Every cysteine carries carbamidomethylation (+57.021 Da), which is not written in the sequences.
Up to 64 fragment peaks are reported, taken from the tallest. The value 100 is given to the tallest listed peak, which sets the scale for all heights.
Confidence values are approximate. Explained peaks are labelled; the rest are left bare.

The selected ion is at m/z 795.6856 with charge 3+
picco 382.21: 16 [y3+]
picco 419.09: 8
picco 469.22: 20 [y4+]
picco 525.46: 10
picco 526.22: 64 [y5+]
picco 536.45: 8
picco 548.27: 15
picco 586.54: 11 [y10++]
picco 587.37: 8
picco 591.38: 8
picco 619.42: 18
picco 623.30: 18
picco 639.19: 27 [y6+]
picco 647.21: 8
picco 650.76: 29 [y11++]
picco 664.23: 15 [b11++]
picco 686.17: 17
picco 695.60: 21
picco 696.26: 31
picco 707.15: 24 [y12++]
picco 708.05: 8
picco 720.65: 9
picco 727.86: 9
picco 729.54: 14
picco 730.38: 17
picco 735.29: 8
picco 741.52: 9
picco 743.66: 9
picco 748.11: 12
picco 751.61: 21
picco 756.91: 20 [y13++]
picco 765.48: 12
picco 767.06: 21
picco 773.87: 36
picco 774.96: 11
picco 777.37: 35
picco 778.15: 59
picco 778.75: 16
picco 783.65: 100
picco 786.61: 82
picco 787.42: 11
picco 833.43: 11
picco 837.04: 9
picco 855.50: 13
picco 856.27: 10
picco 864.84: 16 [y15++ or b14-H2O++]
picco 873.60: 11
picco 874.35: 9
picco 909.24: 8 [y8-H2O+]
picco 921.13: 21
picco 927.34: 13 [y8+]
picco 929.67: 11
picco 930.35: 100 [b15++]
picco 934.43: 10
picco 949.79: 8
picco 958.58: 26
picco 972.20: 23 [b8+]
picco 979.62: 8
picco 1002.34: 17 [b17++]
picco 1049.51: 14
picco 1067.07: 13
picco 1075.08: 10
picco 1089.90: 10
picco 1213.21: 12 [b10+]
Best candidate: EGYCFSEVLQNMCQIGSSNR(+6) (confidence 0.99)
Molecular formula: C91[13C]6H151N29O35S3
Precursor mass error: +2.5 ppm
Intensity explained: 32%
Cleavages seen: 10 of 19
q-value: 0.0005
Organism: Mus musculus
Observed mass: 2384.035 Da

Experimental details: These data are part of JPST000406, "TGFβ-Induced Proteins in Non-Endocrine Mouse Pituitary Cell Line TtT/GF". The material is from Mus musculus. Digestion protease: trypsin. Instrument = LTQ Orbitrap. Fragment masses are of low resolution, good to about 0.5 m/z.